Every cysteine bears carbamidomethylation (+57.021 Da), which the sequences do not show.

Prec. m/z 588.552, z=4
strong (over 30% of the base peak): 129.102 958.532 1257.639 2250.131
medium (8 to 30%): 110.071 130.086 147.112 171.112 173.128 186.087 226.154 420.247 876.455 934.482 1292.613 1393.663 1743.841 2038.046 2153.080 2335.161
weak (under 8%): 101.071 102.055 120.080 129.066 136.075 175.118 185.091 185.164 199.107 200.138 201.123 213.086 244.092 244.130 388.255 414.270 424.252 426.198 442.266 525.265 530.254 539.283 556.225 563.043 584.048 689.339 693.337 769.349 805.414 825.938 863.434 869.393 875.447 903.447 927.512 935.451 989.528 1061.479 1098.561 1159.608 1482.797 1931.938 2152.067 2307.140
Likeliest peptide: TPDGN(deam)KSPAPKPSDLRPGDVSSK
Est. probability: 0.85
PTMs: deamidation on N5; Monoisotopic mass: 2350.1765 Da; From protein: Caldesmon (CALD1, Q05682); Taxon: Homo sapiens; Precursor neutral mass: 2350.179 Da; Residues whose order the peaks leave open: G4-S7, P8-A9, P10-K11, P12-D14, L15-R16, P17-D19, V20-S22
Interpreted peaks: y1 (147.112), y4 (420.247), y7 (689.339), y9 (958.532), y12 (1257.639), y14 (1482.797), y16^2 (825.938), y20 (2038.046), y21 (2153.080), y22 (2250.131), b2 (199.107), b9 (869.393), b14 (1393.663), b19 (1931.938), y1-H2O (129.102), y1-NH3 (130.086), b9-H2O^2 (426.198), a2 (171.112), precursor-H2O^4 (584.048), internal SP (185.091), internal PD (213.086), internal PK (226.154), internal N(deam)K (244.130), internal PKPSD (525.265)

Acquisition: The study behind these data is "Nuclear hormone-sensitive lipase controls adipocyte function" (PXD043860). Sample species: Homo sapiens. Digestion protease: trypsin. Instrument = Q Exactive. Processing: isotope clusters collapsed and converted to charge 1; other peaks left as measured.